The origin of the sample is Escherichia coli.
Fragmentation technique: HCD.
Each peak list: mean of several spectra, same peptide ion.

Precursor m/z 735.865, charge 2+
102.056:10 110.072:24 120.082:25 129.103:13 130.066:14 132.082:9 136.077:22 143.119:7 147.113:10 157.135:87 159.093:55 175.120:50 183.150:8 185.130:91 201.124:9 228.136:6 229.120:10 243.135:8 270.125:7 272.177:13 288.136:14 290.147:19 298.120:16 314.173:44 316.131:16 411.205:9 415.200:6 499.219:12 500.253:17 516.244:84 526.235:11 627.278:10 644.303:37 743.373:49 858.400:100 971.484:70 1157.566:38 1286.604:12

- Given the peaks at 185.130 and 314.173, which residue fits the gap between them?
  A gap of 129.043 fits glutamate (E), residue mass 129.043.

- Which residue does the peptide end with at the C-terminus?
  R, arginine.

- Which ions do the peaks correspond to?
  175.120 y1 +R, 290.147 y2 +D, 516.244 y4 +PE, 644.303 y5 +Q, 743.373 y6 +V, 858.400 y7 +D, 971.484 y8 +L, 1157.566 y9 +W, 1286.604 y10 +E, 185.130 b2 +AL, 314.173 b3 +E, 500.253 b4 +W, 499.219 y4-NH3, 627.278 y5-NH3, 157.135 a2, 201.124 int(LD-CO), 228.136 int(VQ), 229.120 int(LD), 243.135 int(LE), 288.136 int(EW-CO), 298.120 int(EW-H2O), 316.131 int(EW), 415.200 int(WLD), 102.056 immonium E, 159.093 immonium W

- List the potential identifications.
  ALEWLDVQPEDR
How sure: firm, 99%
Competing matches: nothing close

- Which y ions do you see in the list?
  y1, y2, y4, y5, y6, y7, y8, y9 and y10.

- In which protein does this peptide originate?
  23S rRNA (uracil(1939)-C(5))-methyltransferase RlmD (rlmD, P55135), residues 278 to 289.